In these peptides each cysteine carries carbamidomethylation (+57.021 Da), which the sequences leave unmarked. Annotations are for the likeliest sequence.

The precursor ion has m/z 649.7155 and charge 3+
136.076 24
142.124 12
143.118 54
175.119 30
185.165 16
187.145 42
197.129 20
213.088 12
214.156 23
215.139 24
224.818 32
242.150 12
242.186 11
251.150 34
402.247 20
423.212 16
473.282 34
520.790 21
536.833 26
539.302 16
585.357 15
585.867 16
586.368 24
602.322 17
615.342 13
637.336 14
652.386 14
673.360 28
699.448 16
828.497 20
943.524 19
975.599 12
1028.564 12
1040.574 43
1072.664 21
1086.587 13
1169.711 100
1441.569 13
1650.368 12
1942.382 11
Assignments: 175.119: y1 +R; 402.247: y4 +LGG; 539.302: y5 +H; 652.386: y6 +L; 975.599: y9 +PIL; 1072.664: y10 +P; 536.833: y10^2; 1169.711: y11 +P; 585.357: y11^2; 215.139: b2 +IT; 197.129: b2-H2O; 187.145: a2
Possible identities: {"ITIANAGHPPPILLHLGGR": "fairly high"}
Chemical formula: C89H147N27O22
Theoretical neutral mass: 1946.1214 Da
Precursor mass error: +1.7 ppm
Matched intensity: 37%
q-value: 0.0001
Species: Streptomyces peucetius

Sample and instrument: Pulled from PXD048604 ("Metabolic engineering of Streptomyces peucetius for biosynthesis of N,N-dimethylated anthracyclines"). The material is from Streptomyces peucetius subsp. caesius. enzyme=trypsin. Instrument = Q Exactive HF; fragmentation = HCD.